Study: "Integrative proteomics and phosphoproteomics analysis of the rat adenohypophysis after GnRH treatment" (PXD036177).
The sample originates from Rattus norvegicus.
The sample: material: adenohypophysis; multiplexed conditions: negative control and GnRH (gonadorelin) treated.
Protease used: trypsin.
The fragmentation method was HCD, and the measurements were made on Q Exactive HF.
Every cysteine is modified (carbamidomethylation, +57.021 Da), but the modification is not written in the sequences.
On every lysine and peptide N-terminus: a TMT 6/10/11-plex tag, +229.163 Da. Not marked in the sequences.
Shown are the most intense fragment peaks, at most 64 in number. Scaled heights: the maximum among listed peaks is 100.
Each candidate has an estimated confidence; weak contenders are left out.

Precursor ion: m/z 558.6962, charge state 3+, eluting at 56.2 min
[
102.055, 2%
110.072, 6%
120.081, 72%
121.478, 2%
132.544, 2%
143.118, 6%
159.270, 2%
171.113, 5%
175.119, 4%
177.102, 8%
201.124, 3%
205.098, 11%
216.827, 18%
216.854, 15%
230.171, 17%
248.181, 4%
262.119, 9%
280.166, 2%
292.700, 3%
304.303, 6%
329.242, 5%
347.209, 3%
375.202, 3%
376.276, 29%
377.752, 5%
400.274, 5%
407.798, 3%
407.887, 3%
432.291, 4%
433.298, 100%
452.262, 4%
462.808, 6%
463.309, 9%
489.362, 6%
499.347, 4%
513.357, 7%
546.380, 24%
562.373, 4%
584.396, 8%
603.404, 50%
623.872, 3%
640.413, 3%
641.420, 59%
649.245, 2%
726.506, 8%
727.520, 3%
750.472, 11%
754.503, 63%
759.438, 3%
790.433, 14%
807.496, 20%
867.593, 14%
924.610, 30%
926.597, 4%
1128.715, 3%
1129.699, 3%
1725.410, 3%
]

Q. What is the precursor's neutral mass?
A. The calculation (m/z − 1.00728) × 3 returns 1673.067 Da.

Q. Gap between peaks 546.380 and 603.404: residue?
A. The difference is 57.024, which corresponds to glycine (G), residue mass 57.021.

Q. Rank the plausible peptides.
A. {"VALAGLLGFGLGK": "confident, 99%"}

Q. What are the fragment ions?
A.
376.276	y1 +K
433.298	y2 +G
546.380	y3 +L
603.404	y4 +G
750.472	y5 +F
807.496	y6 +G
329.242	b1 +V
400.274	b2 +A
513.357	b3 +L
584.396	b4 +A
641.420	b5 +G
754.503	b6 +L
867.593	b7 +L
924.610	b8 +G
1128.715	b10 +FG
726.506	a6
143.118	GL-CO internal
171.113	GL internal
177.102	GF-CO internal
205.098	GF internal
262.119	GFG internal
375.202	LGFG internal
120.081	Imm-F
230.171	cleaved tag

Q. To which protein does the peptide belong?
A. OCIA domain-containing protein 1 (Ociad2, A0ABK0L9E1), residues 216 to 228 (shared; other genes: 1).

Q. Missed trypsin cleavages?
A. None.

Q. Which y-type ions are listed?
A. y1, y2, y3, y4, y5 and y6.

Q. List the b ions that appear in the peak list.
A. b1, b2, b3, b4, b5, b6, b7, b8 and b10.